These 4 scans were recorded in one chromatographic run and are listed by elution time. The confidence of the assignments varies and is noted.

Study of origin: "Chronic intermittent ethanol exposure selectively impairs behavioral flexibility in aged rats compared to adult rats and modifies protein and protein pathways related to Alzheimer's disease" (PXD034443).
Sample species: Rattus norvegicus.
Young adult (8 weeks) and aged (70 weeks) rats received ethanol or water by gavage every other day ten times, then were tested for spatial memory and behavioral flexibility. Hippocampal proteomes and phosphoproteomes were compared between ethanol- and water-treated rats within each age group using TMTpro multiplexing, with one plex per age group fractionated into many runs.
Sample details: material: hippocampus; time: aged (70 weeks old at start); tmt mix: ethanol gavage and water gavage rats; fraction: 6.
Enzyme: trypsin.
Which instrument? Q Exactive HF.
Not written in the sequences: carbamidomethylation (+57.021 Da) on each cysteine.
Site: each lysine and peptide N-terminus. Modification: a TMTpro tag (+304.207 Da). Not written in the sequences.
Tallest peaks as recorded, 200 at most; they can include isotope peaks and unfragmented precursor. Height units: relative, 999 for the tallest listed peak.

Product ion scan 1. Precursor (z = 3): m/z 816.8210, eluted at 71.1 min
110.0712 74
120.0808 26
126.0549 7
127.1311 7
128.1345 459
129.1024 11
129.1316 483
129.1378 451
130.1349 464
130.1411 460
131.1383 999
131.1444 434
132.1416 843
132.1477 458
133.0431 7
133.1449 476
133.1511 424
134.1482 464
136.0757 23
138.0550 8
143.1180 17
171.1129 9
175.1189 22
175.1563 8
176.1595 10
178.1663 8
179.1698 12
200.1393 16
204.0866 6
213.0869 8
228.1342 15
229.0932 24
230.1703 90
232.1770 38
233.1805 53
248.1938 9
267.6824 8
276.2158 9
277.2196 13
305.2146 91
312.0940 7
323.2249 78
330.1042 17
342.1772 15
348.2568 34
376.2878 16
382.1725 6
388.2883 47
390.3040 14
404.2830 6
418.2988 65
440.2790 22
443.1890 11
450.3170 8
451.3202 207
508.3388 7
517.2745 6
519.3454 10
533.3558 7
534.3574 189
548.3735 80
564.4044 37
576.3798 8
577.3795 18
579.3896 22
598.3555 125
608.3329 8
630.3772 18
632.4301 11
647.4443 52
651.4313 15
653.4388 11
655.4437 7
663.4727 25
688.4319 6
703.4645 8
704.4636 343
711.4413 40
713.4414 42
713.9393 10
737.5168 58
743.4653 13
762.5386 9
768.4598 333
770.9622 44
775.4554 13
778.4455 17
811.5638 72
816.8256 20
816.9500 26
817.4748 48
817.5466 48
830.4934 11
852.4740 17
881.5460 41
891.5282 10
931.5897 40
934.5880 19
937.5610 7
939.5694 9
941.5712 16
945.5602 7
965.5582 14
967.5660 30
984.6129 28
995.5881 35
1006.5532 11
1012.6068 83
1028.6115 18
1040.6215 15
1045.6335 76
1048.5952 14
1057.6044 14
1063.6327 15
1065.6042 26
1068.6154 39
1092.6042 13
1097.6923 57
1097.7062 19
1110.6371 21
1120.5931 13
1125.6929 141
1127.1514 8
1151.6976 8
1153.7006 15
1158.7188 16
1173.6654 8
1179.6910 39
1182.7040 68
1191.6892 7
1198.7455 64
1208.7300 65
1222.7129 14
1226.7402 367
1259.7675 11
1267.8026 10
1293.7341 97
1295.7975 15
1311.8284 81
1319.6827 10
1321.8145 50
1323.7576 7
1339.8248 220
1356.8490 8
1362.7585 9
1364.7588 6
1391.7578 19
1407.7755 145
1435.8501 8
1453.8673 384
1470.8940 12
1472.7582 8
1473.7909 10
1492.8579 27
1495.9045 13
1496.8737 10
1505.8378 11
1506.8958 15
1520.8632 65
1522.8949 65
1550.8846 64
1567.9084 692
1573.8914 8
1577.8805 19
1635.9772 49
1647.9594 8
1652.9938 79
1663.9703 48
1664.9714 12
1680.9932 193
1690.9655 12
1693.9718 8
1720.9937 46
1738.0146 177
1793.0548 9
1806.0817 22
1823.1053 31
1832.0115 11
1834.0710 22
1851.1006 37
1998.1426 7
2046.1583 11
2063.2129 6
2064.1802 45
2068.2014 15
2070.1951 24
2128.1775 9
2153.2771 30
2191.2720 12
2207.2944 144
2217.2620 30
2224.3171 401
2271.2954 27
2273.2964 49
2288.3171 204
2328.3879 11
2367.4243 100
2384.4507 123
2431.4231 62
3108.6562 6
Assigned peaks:
  127.1311 tag reporter
  128.1345 tag reporter
  129.1316 tag reporter
  129.1378 tag reporter
  130.1349 tag reporter
  130.1411 tag reporter
  131.1383 tag reporter
  131.1444 tag reporter
  132.1416 tag reporter
  132.1477 tag reporter
  133.1449 tag reporter
  133.1511 tag reporter
  134.1482 tag reporter
  143.1180 int(IG-CO)
  171.1129 int(IG)
  200.1393 int(IN-CO)
  228.1342 int(IN)
  229.0932 int(NN)
  305.2146 intact tag
  342.1772 int(INN)
  451.3202 y1
  534.3574 y2-CH4SO
  598.3555 y2
  647.4443 y3-CH4SO
  704.4636 y4-CH4SO
  711.4413 y3
  737.5168 b1
  768.4598 y4
  775.4554 b8-H2O++
  816.8256 precursor+++
  817.5466 y5-CH4SO
  881.5460 y5
  931.5897 y6-CH4SO
  984.6129 a3
  995.5881 y6
  1012.6068 b3
  1045.6335 y7-CH4SO
  1092.6042 y7-NH3
  1097.6923 a4
  1125.6929 b4
  1158.7188 y8-CH4SO
  1198.7455 a5
  1208.7300 b5-H2O
  1222.7129 y8
  1226.7402 b5
  1259.7675 y9-CH4SO
  1311.8284 a6
  1321.8145 b6-H2O
  1323.7576 y9
  1339.8248 b6
  1435.8501 b7-H2O
  1453.8673 b7
  1550.8846 b8-NH3
  1567.9084 b8
  1652.9938 a9
  1663.9703 b9-NH3
  1664.9714 b9-NH3 M+1
  1680.9932 b9
  1720.9937 b10-NH3
  1738.0146 b10
  1823.1053 a11
  1834.0710 b11-NH3
  1851.1006 b11
  1998.1426 b12
Peptide: KGW[+31.9898]LTINNIGIM[+15.9949]K (confidence 90%)
Chemical formula: C92[13C]21H189N21[15N]6O29S
Neutral mass: 2447.441 Da

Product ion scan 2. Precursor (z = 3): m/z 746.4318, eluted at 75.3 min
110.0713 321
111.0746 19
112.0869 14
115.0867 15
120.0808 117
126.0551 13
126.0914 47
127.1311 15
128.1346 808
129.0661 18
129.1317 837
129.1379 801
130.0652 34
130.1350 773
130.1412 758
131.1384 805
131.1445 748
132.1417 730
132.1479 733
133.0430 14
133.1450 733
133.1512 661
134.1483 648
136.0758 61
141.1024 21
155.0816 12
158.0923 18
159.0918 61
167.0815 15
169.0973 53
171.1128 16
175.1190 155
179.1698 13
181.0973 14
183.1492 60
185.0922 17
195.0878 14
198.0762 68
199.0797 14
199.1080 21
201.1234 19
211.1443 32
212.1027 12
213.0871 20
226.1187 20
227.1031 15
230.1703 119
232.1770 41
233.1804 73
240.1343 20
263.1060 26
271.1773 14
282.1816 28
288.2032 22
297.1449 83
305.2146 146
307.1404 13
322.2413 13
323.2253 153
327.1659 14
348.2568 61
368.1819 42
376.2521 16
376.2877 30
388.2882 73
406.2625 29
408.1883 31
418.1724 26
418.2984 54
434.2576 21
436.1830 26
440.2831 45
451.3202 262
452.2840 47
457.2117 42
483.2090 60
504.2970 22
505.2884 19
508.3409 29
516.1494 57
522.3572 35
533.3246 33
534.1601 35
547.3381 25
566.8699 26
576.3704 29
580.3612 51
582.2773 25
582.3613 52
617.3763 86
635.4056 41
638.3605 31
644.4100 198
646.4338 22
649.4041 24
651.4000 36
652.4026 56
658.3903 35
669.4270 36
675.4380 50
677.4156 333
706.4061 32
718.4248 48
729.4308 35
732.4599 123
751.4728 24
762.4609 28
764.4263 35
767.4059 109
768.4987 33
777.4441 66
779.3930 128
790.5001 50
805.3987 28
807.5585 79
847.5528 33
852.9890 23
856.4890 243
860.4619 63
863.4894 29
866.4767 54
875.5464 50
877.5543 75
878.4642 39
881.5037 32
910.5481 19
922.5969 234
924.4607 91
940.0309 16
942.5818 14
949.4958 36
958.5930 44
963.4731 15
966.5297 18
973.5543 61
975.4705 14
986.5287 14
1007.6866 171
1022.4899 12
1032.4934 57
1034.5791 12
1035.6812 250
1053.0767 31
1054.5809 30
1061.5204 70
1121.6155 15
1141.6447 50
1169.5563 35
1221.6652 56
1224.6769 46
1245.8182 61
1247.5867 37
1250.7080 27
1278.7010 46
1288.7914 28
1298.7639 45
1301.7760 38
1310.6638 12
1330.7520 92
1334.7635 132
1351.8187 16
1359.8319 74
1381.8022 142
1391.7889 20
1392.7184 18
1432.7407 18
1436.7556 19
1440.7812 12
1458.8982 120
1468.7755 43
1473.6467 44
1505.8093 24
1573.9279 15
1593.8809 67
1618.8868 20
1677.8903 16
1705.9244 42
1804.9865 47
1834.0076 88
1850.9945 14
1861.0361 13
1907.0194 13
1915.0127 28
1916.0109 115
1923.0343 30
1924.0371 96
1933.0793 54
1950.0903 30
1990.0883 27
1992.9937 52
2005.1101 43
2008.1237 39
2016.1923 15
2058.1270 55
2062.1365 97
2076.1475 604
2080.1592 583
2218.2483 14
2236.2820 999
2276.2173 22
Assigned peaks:
  112.0869 immonium R-NH3
  127.1311 tag reporter
  128.1346 tag reporter
  129.1317 tag reporter
  129.1379 tag reporter
  130.1350 tag reporter
  130.1412 tag reporter
  131.1384 tag reporter
  131.1445 tag reporter
  132.1417 tag reporter
  132.1479 tag reporter
  133.1450 tag reporter
  133.1512 tag reporter
  134.1483 tag reporter
  158.0923 y1-NH3
  175.1190 y1
  271.1773 y2-NH3
  288.2032 y2
  305.2146 intact tag
  376.2877 a1
  533.3246 b2
  644.4100 y6
  779.3930 b4
  852.9890 y13++
  856.4890 y8
  878.4642 b5
  940.0309 b12++
  949.4958 b6
  1288.7914 y9
  1359.8319 y10
  1381.8022 b7
  1458.8982 y11
  1573.9279 y12
  1593.8809 b9
  1834.0076 y14
  1861.0361 b12-H2O
  1950.0903 b13
Peptide: VEMDVAKPDLTAALR (confidence 90%)
Chemical formula: C86[13C]14H171N21[15N]4O29S
Neutral mass: 2236.274 Da
Specificity: one end was not made by the enzyme

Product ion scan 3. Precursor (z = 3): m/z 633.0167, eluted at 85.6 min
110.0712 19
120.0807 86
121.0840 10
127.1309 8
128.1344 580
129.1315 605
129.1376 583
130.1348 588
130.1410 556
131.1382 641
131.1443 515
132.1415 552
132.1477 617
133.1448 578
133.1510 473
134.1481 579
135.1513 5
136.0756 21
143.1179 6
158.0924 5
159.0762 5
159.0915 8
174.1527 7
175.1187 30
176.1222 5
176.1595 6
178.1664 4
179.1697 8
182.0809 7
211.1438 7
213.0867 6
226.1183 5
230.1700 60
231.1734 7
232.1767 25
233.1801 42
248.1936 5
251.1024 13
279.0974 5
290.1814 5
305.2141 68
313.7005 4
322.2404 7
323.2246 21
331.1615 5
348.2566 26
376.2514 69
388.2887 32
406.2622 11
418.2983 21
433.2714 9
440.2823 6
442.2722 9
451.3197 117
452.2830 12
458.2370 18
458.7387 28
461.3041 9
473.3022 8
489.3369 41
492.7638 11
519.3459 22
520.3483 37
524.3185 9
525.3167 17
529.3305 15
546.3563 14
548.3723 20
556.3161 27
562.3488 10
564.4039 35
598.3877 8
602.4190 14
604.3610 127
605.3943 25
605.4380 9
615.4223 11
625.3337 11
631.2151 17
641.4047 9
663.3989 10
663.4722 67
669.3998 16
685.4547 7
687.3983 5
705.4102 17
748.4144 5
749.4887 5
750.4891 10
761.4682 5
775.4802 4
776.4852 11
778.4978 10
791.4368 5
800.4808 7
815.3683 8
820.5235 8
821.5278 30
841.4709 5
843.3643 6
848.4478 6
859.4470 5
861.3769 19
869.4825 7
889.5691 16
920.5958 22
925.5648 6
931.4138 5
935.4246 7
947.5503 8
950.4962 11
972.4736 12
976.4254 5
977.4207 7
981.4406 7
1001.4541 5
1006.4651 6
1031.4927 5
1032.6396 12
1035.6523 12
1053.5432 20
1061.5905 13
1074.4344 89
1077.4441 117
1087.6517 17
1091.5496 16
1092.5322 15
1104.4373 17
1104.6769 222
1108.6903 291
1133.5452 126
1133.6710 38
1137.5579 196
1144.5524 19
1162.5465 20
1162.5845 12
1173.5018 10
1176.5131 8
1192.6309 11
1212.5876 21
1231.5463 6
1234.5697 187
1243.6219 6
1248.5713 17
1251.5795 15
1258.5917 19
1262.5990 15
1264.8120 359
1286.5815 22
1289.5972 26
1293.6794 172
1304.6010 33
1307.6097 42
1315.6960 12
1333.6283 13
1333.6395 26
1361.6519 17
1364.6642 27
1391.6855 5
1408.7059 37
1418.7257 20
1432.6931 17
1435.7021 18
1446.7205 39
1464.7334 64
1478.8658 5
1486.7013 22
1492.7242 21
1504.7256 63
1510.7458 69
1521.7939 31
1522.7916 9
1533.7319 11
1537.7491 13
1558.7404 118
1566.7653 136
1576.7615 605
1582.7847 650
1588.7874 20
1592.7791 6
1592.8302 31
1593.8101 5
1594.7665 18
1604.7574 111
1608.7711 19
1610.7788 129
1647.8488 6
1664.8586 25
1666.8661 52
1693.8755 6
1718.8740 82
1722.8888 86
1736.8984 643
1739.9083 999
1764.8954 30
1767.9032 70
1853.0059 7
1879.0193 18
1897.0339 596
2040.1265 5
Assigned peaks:
  120.0807 immonium F
  121.0840 immonium F M+1
  127.1309 tag reporter
  128.1344 tag reporter
  129.1315 tag reporter
  129.1376 tag reporter
  130.1348 tag reporter
  130.1410 tag reporter
  131.1382 tag reporter
  131.1443 tag reporter
  132.1415 tag reporter
  132.1477 tag reporter
  133.1448 tag reporter
  133.1510 tag reporter
  134.1481 tag reporter
  135.1513 tag reporter
  305.2141 intact tag
  348.2566 a1
  376.2514 b1
  451.3197 y1
  489.3369 b2
  564.4039 y2
  604.3610 b3
  663.4722 y3
  687.3983 b4-H2O
  705.4102 b4
  800.4808 y4
  947.5503 y5
  950.4962 b6
  1061.5905 y6
  1192.6309 y7
  1234.5697 b8
  1293.6794 y8
  1333.6395 b9
  1391.6855 y9-NH3
  1408.7059 y9
  1418.7257 a10
  1446.7205 b10
  1521.7939 y10
  1522.7916 y10 M+1
  1897.0339 precursor
Peptide: ALDTMNFDVIK, carrying a sodium ion in place of a proton (+21.982 Da) at an undetermined site (confidence 40%) / another sequence or form (confidence 60%)
Neutral mass: 1896.028 Da

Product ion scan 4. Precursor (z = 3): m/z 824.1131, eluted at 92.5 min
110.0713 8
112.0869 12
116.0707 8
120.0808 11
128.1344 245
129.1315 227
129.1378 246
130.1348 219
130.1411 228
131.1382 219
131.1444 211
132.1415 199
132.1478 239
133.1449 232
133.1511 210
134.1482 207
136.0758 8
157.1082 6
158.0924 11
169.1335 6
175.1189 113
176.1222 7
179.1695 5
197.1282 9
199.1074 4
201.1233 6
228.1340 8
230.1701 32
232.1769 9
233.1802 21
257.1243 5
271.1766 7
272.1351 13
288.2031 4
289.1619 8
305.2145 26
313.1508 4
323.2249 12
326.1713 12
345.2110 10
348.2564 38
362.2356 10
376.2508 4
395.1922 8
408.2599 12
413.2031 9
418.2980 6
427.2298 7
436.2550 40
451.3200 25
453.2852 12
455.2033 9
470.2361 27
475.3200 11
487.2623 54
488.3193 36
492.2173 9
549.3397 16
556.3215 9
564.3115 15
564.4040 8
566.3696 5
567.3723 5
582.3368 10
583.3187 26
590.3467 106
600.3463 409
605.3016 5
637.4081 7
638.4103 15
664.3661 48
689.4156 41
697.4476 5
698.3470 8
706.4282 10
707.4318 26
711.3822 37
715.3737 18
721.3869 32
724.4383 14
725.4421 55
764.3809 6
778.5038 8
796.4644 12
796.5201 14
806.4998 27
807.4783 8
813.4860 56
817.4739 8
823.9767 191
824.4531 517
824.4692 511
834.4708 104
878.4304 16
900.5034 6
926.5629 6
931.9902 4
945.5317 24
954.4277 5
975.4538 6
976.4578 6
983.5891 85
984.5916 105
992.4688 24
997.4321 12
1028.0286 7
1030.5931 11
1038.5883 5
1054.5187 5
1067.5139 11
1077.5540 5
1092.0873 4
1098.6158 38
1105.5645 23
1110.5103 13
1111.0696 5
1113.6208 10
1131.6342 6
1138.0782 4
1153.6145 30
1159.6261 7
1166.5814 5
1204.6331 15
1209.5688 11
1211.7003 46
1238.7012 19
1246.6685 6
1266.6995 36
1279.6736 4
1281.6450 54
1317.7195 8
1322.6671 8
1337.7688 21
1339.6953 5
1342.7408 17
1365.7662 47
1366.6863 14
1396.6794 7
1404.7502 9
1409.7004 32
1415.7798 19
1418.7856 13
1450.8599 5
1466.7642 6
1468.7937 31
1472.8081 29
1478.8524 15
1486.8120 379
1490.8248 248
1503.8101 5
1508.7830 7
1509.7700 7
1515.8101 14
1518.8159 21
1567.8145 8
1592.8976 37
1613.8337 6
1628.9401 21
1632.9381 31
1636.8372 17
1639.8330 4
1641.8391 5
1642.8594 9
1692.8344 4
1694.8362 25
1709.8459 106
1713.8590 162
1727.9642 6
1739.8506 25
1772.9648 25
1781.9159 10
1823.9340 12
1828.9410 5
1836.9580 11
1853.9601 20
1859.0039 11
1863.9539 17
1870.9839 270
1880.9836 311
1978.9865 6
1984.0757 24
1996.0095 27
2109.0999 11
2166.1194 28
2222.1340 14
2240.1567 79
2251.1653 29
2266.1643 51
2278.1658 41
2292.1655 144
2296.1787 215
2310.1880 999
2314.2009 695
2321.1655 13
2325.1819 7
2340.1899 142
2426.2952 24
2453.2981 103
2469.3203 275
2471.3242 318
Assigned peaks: no assignments
Peptide: unknown
Neutral mass: 2469.317 Da